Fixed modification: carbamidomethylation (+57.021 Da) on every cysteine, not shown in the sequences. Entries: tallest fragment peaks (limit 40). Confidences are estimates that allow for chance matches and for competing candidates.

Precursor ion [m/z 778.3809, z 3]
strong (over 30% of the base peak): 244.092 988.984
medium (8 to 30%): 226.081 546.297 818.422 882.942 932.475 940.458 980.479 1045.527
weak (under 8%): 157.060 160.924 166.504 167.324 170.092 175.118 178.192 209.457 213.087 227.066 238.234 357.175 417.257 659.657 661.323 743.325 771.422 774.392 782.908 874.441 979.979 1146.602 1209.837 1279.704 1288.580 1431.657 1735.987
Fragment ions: 175.118 -> y1; 213.087 -> internal-PD; 226.081 -> b2-H2O; 227.066 -> b2-NH3; 244.092 -> b2; 357.175 -> b3; 417.257 -> y4; 546.297 -> y5; 659.657 -> y18^3; 661.323 -> y6; 774.392 -> y14-NH3^2; 782.908 -> y14^2; 818.422 -> y15^2; 882.942 -> y16^2; 932.475 -> y9; 940.458 -> y17^2; 979.979 -> y18-H2O^2; 980.479 -> y18-NH3^2; 988.984 -> y18^2; 1045.527 -> y19^2; 1146.602 -> y11; 1288.580 -> b11
Rank 1: [+42.0106]-SNLPDEAFRDTIGTIDEGGKR - confident, 99%
Matched intensity: 86%
Backbone bonds with an ion: 13 of 20
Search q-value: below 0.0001
Protein match: 4Fe-4S ferredoxin, iron-sulfur binding domain protein (Fjoh_2539, A5FGW2)
Observed mass: 2332.121 Da

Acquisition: The biological source of the sample is Flavobacterium johnsoniae UW101. Sample conditions: strain: UW101; extract: SDS-PAGE gel bands, trypsin digest. Proteins were digested with trypsin. The instrument in this experiment was Orbitrap Fusion Lumos.